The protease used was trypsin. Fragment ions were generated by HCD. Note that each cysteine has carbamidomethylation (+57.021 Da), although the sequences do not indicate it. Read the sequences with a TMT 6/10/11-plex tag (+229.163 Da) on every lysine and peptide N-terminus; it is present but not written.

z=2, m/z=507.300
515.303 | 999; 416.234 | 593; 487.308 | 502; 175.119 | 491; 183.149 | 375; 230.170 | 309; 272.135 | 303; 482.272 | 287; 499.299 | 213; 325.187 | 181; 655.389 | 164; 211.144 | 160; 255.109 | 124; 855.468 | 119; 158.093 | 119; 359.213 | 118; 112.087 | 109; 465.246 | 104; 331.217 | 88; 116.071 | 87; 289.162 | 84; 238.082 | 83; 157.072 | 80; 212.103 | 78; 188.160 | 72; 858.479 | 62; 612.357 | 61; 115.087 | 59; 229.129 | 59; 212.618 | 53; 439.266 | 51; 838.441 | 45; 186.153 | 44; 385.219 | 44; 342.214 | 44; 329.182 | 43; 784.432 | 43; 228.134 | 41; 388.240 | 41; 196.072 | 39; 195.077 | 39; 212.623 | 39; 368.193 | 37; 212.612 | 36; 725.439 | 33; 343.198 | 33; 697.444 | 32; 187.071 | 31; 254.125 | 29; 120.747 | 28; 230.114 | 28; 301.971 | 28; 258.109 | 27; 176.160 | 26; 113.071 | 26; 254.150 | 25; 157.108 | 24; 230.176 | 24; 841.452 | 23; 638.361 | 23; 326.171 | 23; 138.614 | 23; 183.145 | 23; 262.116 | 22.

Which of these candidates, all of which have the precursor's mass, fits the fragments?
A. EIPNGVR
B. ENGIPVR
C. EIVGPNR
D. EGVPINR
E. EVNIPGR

Answer: D
The b and y ions that match come to 3 for A, 3 for B, 5 for C, 9 for D and 3 for E.

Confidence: 0.99
Matched peaks: 175.119 y1, 289.162 y2, 499.299 y4, 655.389 y6, 359.213 b1, 416.234 b2, 515.303 b3, 612.357 b4, 725.439 b5, 157.108 y1-H2O, 158.093 y1-NH3, 272.135 y2-NH3, 385.219 y3-NH3, 482.272 y4-NH3, 638.361 y6-NH3, 331.217 a1, 388.240 a2, 487.308 a3, 697.444 a5, 183.149 internal PI-CO, 211.144 internal PI, 228.134 internal IN, 254.150 internal GVP, 325.187 internal PIN, 112.087 R-NH3 immonium, 230.170 cleaved tag